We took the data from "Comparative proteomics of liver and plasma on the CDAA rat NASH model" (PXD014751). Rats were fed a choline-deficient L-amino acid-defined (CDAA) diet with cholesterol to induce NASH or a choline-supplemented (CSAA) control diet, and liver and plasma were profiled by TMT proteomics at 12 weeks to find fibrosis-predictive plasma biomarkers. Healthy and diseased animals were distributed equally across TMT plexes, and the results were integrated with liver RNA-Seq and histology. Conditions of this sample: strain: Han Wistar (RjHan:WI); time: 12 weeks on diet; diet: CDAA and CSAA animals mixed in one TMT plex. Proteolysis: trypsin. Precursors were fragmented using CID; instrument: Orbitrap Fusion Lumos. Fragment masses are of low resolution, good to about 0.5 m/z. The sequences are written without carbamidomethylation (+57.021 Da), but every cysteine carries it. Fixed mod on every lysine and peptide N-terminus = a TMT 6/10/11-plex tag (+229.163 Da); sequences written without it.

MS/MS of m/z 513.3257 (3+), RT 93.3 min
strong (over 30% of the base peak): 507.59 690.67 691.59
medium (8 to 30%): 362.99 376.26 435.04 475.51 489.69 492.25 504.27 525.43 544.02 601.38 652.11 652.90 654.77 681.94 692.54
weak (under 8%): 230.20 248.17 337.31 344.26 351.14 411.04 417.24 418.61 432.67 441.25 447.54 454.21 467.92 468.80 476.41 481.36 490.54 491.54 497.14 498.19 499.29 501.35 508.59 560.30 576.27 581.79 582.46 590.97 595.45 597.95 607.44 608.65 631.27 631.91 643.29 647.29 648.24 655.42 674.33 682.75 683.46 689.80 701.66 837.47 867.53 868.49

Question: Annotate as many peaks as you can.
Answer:
376.26 y1+ +K
560.30 y3+ +AL
674.33 y4+ +N
837.47 y5+ +Y
597.95 y6++ +K
344.26 b1+ +N
525.43 b5++
507.59 precursor-H2O+++

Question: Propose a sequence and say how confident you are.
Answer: NKYNALK, probability 98%